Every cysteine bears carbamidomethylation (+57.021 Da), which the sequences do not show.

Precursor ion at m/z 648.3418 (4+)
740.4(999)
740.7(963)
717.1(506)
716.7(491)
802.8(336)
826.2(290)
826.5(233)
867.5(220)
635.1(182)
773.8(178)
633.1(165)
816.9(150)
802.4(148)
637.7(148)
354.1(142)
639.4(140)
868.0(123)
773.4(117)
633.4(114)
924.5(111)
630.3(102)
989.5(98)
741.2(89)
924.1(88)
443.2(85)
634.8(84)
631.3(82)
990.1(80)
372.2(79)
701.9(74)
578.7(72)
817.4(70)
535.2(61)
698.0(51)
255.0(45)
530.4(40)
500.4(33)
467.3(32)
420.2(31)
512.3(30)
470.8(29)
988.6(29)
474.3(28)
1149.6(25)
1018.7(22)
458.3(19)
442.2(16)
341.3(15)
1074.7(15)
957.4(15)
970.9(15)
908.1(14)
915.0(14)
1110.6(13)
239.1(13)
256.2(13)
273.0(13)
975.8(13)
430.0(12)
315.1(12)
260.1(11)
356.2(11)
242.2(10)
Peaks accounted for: 701.9 [y12^2+]; 816.9 [y14^2+ +TE]; 578.7 [y15^3+ +T]; 989.5 [y17^2+ +MI]; 698.0 [y18^3+ +L]; 717.1 [y19^3+ +G]; 740.4 [y20^3+ +A]; 773.8 [y21^3+ +V]; 826.2 [y23^3+ +AS]; 372.2 [b4]; 443.2 [b5 +A]; 500.4 [b6 +G]; 255.0 [b3-H2O]; 354.1 [b4-H2O]; 630.3 [b13^2+ or y5-NH3]; 802.8 [b16^2+ or y22^3+]; 867.5 [y15^2+ or b17^2+]; 924.1 [y16^2+ or b18^2+]
Suggested sequence: (+43.01)-AASVAGLMITTEAMITELPKKEDK (80%); alternatively another sequence or form (20%)
Precursor neutral mass: 2589.338 Da

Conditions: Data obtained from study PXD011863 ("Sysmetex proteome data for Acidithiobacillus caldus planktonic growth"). The sample comes from Acidithiobacillus caldus. Conditions of this sample: material: planktonic cells. The digest was prepared with trypsin. Run on LTQ Orbitrap Elite. Expect fragment mass errors of up to 0.5 m/z.